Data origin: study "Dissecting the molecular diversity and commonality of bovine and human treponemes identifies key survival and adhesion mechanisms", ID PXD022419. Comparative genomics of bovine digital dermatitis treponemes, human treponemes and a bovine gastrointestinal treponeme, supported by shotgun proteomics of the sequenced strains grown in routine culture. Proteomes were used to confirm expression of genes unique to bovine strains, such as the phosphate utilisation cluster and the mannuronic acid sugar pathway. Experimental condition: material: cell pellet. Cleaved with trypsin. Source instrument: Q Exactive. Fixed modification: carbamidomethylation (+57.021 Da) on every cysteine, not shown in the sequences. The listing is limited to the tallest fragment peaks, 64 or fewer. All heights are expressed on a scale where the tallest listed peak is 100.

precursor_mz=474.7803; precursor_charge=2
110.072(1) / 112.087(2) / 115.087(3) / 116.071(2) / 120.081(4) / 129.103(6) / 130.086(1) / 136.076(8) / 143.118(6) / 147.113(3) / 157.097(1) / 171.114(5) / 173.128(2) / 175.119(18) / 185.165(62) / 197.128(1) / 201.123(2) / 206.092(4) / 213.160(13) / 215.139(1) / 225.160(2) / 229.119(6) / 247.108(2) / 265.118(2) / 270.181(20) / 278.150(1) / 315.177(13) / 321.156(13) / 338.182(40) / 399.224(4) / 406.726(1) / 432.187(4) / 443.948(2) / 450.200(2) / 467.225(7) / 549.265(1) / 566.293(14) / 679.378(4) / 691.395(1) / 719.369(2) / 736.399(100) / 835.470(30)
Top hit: IVGLVEYR - confident
Mods: none
Formula: C44H73N11O12
Calculated monoisotopic mass: 947.5440 Da
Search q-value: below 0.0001
Source protein: Citrate lyase alpha chain (citF, A0AAE6IU37)
Measured neutral mass: 947.546 Da
Assigned peaks: 112.09 = imm. R-NH3, 129.10 = internal-VG-CO, 136.08 = imm. Y, 143.12 = internal-GL-CO, 157.10 = internal-VG, 171.11 = internal-GL, 175.12 = y1, 185.17 = a2, 201.12 = internal-VE-CO, 213.16 = b2, 229.12 = internal-VE, 270.18 = b3, 321.16 = y2-NH3, 338.18 = y2, 399.22 = internal-GLVE, 450.20 = y3-NH3, 467.23 = y3, 549.27 = y4-NH3, 566.29 = y4, 679.38 = y5, 719.37 = y6-NH3, 736.40 = y6, 835.47 = y7